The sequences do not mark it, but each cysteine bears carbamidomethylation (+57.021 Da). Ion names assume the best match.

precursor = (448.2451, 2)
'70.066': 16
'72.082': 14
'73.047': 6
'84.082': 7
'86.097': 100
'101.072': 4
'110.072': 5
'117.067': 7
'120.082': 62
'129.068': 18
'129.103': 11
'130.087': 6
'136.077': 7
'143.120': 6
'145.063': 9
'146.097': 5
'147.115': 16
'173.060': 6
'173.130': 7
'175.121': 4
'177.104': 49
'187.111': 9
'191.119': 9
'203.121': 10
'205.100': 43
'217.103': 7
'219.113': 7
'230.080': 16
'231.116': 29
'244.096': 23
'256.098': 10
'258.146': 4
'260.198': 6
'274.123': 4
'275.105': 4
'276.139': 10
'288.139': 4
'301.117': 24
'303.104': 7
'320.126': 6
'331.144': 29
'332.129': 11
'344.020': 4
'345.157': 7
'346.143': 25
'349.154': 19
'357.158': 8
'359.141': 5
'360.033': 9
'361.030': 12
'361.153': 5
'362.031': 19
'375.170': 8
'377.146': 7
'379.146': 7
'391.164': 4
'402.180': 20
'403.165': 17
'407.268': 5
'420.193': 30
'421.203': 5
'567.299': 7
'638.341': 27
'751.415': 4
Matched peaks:
* 84.082 = imm. K-NH3
* 86.097 = imm. L/I
* 117.067 = a2
* 120.082 = imm. F
* 129.103 = y1-H2O
* 130.087 = y1-NH3
* 145.063 = b2
* 147.115 = y1
* 258.146 = b3
* 260.198 = y2
* 379.146 = int. ACF
* 402.180 = int. GIAC
* 407.268 = y3
* 567.299 = y4
* 638.341 = y5
* 751.415 = y6
Top hit: SGIACFLK
Match confidence: secure, 99%
PTMs: only the fixed ones
Chemical formula: C40H66N10O11S
Mass error: +13.7 ppm
Cleavages seen: 6 of 7
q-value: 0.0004
Protein match: Tumor necrosis factor ligand superfamily member 10 (TNFSF10, P50591)
Protein positions: 52-59
Measured neutral mass: 894.476 Da

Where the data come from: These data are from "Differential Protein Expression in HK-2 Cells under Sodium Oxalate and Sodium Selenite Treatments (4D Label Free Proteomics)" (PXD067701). The sample was obtained from Homo sapiens. The sample: strain: HK-2; material: cells; treatment: sodium oxalate. Enzyme used for proteolysis: trypsin. Recorded with HCD fragmentation (instrument: Q Exactive).